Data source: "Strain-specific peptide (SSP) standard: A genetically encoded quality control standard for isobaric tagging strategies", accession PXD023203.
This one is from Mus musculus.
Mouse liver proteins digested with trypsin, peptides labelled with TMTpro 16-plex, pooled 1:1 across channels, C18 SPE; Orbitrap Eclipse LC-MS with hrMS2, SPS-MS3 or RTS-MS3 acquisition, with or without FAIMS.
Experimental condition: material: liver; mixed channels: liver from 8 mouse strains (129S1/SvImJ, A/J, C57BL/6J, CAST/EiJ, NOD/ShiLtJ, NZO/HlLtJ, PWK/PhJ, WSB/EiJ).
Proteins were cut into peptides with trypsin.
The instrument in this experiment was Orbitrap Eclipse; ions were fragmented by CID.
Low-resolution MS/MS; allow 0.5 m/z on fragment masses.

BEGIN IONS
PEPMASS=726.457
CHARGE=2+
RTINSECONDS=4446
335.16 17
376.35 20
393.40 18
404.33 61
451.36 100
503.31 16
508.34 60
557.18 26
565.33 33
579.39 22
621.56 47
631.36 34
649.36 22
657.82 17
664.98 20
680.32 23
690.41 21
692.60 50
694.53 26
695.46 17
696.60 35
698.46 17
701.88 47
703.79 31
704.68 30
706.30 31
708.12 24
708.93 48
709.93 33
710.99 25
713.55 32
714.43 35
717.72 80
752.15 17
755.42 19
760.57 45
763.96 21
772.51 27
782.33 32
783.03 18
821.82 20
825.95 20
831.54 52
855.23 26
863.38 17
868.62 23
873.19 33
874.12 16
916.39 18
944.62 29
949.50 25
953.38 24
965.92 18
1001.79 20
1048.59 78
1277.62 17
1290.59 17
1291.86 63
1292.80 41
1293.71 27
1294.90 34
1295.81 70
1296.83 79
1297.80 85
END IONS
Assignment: [TMTpro]-VVQEALGK[TMTpro]
Est. probability: 0.99
Modified residues: a TMTpro tag on the N-terminus and a TMTpro tag on K8
Calculated mass: 1450.9005 Da
Matched intensity: 33%
Cleavages seen: 7 of 7
Source protein: Solute carrier organic anion transporter family member 2B1 (Slco2b1, Q8BXB6)
Position in protein: 513-520
Ion assignments: 376.35 a1; 404.33 b1; 451.36 y1; 503.31 b2; 508.34 y2; 621.56 y3; 631.36 b3; 692.60 y4; 717.72 parent-H2O++; 760.57 b4; 831.54 b5; 944.62 b6; 949.50 y6; 1001.79 b7; 1048.59 y7